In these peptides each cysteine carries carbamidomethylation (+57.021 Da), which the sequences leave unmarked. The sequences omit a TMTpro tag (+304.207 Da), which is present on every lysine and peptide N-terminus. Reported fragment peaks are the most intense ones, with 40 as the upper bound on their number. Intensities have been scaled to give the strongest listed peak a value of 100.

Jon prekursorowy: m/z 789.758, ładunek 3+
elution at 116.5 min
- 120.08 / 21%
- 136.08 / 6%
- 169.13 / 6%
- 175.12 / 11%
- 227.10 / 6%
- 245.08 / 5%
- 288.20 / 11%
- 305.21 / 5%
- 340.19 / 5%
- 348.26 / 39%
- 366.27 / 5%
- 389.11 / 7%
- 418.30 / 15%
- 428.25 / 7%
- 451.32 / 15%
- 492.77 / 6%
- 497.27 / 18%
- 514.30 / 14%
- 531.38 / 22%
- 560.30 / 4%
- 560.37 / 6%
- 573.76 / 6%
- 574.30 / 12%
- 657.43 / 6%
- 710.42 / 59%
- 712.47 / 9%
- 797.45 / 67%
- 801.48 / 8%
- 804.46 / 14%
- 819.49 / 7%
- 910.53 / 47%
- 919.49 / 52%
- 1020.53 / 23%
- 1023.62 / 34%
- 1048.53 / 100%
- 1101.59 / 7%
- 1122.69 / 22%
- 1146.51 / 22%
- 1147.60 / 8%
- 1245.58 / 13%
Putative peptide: LLGS(+79.97)M(+15.99)DEVVLLSPVPELR
ID confidence: almost certain, 99%
Molecular formula: C96[13C]7H177N22[15N]2O34PS | Bonds covered: 11 of 17 | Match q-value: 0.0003 | Species: Rattus norvegicus | Observed mass: 2366.252 Da | Residues whose order the peaks leave open: G3-E7, P13-V14, P15-E16
Peak labels: 1048.53 = b7-H3PO4; 797.45 = y7; 710.42 = y6; 919.49 = b6-H3PO4; 910.53 = y8; 1023.62 = y9; 1146.51 = b7; 531.38 = b2; 1122.69 = y10; 497.27 = y4-NH3; 418.30 = b1; 514.30 = y4; 804.46 = b5-H3PO4; 1245.58 = b8; 175.12 = y1; 288.20 = y2; 1147.60 = b8-H3PO4; 227.10 = int. PE; 657.43 = b4-H3PO4; 245.08 = int. DE; 305.21 = cleaved tag; 340.19 = int. PEL

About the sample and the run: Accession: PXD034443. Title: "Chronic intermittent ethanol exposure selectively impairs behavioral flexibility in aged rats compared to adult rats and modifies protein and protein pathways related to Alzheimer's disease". Species: Rattus norvegicus. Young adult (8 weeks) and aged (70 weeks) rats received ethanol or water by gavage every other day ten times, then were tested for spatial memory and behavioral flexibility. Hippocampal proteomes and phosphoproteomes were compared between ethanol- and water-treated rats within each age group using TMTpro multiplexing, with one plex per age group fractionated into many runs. Sample conditions: material: hippocampus; time: aged (70 weeks old at start); extract: phosphopeptide enrichment; tmt mix: ethanol gavage and water gavage rats; fraction: 5. Digestion: trypsin. The experiment used Q Exactive HF as its mass spectrometer.